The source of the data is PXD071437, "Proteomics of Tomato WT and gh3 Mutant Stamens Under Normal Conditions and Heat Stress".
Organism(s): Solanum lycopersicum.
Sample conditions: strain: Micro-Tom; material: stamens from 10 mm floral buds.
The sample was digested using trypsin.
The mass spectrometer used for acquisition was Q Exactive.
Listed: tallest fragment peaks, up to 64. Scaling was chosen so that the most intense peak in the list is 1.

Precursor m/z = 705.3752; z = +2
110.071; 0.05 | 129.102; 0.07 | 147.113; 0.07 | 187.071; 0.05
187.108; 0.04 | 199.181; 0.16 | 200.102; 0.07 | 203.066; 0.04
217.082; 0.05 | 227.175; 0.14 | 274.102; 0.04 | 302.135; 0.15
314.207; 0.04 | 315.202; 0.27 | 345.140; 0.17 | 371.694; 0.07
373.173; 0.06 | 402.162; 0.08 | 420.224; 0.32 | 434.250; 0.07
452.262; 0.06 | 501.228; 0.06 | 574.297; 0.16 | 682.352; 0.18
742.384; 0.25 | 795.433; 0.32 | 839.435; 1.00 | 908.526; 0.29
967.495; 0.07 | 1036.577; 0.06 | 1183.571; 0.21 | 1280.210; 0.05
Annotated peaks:
y5	574.30
y7 +PA	742.38
y7^2	371.69
y8 +P	839.44
y8^2	420.22
y9 +Q	967.50
y11 +SE	1183.57
b2 +IL	227.18
b3 +S	314.21
a2	199.18
internal SE	217.08
internal SEQ	345.14
Ranking:
1) ILSEQPPAPTSNR (good, 95%)
Chemical formula: C60H100N18O21
Calculated mass: 1408.7310 Da
Mass error: +3.4 ppm
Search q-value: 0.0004
From protein: Aldehyde dehydrogenase domain-containing protein (LOC101266919, A0A3Q7JER8)
Protein positions: 577-589
Organism: Solanum lycopersicum
Observed mass: 1408.736 Da
Further peaks fit a co-eluting peptide: VSDAQIITEHPAK (2+, m/z 704.88): y1 147.11, b2 187.11, b3 302.14, y3 315.20, b4 373.17, y4 452.26, b5 501.23, y6 682.35, y7 795.43, y9 1036.58